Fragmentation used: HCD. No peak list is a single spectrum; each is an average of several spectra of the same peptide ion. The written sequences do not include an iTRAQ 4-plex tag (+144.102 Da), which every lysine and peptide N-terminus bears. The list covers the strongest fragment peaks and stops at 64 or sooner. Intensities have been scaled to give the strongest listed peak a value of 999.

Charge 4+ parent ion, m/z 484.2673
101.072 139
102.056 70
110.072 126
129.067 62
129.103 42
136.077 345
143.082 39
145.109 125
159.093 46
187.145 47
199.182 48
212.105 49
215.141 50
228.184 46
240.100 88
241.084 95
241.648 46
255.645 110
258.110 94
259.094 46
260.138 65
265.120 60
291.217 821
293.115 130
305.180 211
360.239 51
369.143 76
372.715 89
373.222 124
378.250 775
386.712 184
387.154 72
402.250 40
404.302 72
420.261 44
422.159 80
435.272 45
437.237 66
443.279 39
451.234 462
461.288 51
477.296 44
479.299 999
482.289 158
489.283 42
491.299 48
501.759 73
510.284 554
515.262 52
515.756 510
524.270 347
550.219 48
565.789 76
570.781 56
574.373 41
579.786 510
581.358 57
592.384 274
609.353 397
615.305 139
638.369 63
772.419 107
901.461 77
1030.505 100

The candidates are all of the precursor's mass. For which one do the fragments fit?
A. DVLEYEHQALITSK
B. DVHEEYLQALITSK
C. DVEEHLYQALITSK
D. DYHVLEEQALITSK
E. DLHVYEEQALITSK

E fits best. Tally of matched b and y ions: 9 for A, 9 for B, 9 for C, 14 for D and 18 for E.

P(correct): 99%
Peaks accounted for: 101.072 -> immonium Q; 102.056 -> immonium E; 110.072 -> immonium H; 136.077 -> immonium Y; 145.109 -> intact tag; 187.145 -> internal IT-28; 215.141 -> internal IT; 240.100 -> internal EQ-18; 241.084 -> internal EE-18; 255.645 -> b3^2; 258.110 -> internal EQ; 259.094 -> internal EE; 260.138 -> b1; 265.120 -> internal YE-28; 291.217 -> y1; 293.115 -> internal YE; 305.180 -> b4^2; 360.239 -> y2-18; 369.143 -> internal EEQ-18; 373.222 -> b2; 378.250 -> y2; 386.712 -> b5^2; 387.154 -> internal EEQ; 422.159 -> internal YEE; 451.234 -> b6^2; 461.288 -> y3-18; 479.299 -> y3; 482.289 -> a3; 510.284 -> b3; 515.756 -> b7^2; 550.219 -> internal YEEQ; 570.781 -> b8-18^2; 574.373 -> y4-18; 579.786 -> b8^2; 581.358 -> a4; 592.384 -> y4; 609.353 -> b4; 615.305 -> b9^2; 772.419 -> b5; 901.461 -> b6; 1030.505 -> b7